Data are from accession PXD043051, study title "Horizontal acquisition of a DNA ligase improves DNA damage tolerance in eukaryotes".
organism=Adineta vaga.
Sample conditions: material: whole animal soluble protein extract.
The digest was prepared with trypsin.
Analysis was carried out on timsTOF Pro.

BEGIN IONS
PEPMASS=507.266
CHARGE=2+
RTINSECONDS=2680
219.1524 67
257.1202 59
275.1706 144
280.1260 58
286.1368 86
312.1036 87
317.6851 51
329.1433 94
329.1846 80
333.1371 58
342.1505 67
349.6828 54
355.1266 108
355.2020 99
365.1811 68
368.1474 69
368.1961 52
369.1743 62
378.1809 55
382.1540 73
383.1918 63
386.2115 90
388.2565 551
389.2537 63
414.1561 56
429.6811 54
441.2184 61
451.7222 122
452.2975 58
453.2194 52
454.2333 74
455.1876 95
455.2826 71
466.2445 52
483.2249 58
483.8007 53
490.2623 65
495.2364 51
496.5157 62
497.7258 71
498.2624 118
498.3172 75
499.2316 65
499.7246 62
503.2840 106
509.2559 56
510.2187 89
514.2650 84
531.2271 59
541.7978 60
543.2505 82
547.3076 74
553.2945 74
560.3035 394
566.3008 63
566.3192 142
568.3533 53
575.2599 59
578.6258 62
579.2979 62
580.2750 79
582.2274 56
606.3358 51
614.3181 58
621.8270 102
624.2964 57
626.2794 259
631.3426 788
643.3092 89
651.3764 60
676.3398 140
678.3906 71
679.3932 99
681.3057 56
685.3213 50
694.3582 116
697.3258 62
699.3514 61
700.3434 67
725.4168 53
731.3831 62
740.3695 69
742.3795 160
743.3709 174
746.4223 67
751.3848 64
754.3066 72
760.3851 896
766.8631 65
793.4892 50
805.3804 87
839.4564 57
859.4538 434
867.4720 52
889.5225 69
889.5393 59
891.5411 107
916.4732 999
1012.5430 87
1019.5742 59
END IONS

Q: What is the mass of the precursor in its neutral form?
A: 1012.517 Da. Working: subtract the proton mass 1.00728 from the m/z, then multiply by 2.

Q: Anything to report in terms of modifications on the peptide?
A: No, none.

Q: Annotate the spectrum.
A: 275.1706 is y3, 365.1811 is b4-H2O, 383.1918 is b4, 388.2565 is y4, 454.2333 is b5, 498.2624 is parent-H2O++, 503.2840 is y5, 560.3035 is y6, 614.3181 is y7-NH3, 626.2794 is b7, 631.3426 is y7, 742.3795 is y8-H2O, 760.3851 is y8, 859.4538 is y9, 916.4732 is y10

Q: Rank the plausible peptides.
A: PGVEAGDIGAK
ID confidence: 0.99